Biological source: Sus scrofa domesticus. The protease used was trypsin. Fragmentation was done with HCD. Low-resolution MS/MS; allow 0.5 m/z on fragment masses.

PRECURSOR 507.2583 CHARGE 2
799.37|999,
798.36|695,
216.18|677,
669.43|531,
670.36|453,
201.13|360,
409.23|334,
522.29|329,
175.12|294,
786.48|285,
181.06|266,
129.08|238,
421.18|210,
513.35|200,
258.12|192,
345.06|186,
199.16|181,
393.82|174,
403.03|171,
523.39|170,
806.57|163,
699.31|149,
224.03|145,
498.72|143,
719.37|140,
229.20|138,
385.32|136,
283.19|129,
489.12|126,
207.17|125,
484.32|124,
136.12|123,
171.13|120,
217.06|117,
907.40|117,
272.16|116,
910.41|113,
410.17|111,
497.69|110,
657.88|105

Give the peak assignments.
175.12 y1 | 409.23 y3 | 522.29 y4 | 669.43 y5 | 798.36 y6 | 216.18 b2 | 345.06 b3 | 199.16 b2-NH3 | 136.12 imm Y | 410.17 y3 13C

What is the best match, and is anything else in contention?
SQEFLAYR (0.99)

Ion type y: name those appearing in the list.
y1, y3, y4, y5 and y6.